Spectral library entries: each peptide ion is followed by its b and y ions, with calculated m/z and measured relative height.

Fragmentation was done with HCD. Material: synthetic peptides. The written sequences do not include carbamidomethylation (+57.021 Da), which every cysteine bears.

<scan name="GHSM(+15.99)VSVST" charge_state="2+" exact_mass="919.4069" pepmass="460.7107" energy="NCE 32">
<masses>120.0655 195.0876 207.0975 282.1197 308.1314 429.1551 528.2235 615.2555 714.3239</masses>
<heights>1.000 0.417 0.703 0.187 0.308 0.308 0.439 0.428 0.231</heights>
<annotation>"y1" "b2" "y2" "b3" "b6²⁺" "b4" "b5" "b6" "b7"</annotation>
</scan>

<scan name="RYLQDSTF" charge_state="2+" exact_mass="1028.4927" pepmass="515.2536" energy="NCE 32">
<masses>166.0863 267.1339 281.1608 320.1717 433.2558 561.3143 676.3413 763.3734 864.4210</masses>
<heights>1.000 0.240 0.070 0.090 0.330 0.330 0.850 0.340 0.410</heights>
<annotation>"y1" "y2" "b4²⁺" "b2" "b3" "b4" "b5" "b6" "b7"</annotation>
</scan>

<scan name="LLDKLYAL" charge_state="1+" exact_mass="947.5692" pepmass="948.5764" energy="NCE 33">
<masses>227.1754 342.2024 470.2973 583.3813 607.3813 746.4447 817.4818</masses>
<heights>0.260 0.260 0.500 1.000 0.080 0.360 0.170</heights>
<annotation>"b2" "b3" "b4" "b5" "y5" "b6" "b7"</annotation>
</scan>

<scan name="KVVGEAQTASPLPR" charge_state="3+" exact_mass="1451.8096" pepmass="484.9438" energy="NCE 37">
<masses>175.1190 228.1707 241.6579 272.1717 285.1739 292.6738 327.2391 356.7030 384.2605 385.2558 407.2269 482.3085 513.3031 569.3406 584.3402 640.3777 712.3988 741.4254 813.4465 869.4839 884.4836</masses>
<heights>0.140 0.050 0.210 0.430 0.040 0.020 0.110 0.010 0.020 0.160 0.020 1.000 0.250 0.770 0.200 0.310 0.120 0.230 0.050 0.010 0.010</heights>
<annotation>"y1" "b2" "y4²⁺" "y2" "y5²⁺" "b6²⁺" "b3" "b7²⁺" "b4" "y3" "b8²⁺" "y4" "b5" "y5" "b6" "y6" "b7" "y7" "b8" "y8" "b9"</annotation>
</scan>

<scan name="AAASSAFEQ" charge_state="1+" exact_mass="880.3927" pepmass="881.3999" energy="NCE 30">
<masses>143.0815 147.0764 214.1186 276.1190 301.1506 388.1827 423.1874 459.2198 494.2245 581.2566 606.2882 668.2886 735.3308</masses>
<heights>0.255 1.000 0.347 0.561 0.449 0.582 0.969 0.796 0.255 0.112 0.357 0.112 0.143</heights>
<annotation>"b2" "y1" "b3" "y2" "b4" "b5" "y3" "b6" "y4" "y5" "b7" "y6" "b8"</annotation>
</scan>

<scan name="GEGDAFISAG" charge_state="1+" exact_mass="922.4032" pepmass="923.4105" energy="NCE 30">
<masses>187.0713 234.1084 244.0928 359.1198 430.1569 577.2253 690.3093</masses>
<heights>0.380 0.330 0.860 0.860 0.820 1.000 0.250</heights>
<annotation>"b2" "y3" "b3" "b4" "b5" "b6" "b7"</annotation>
</scan>

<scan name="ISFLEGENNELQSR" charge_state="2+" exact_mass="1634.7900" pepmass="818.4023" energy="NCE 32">
<masses>175.1190 201.1234 262.1510 348.1918 390.2096 461.2758 503.2936 588.2680 590.3184 632.3362 644.8101 718.3442 746.3792 860.4221 989.4647 1046.4861 1175.5287 1288.6128 1435.6812 1522.7133</masses>
<heights>0.080 0.140 0.250 0.400 0.280 0.050 0.240 0.020 0.020 0.110 0.030 0.020 0.130 0.300 0.150 1.000 0.710 0.220 0.060 0.050</heights>
<annotation>"y1" "b2" "y2" "b3" "y3" "b4" "y4" "y10²⁺" "b5" "y5" "y11²⁺" "y12²⁺" "y6" "y7" "y8" "y9" "y10" "y11" "y12" "y13"</annotation>
</scan>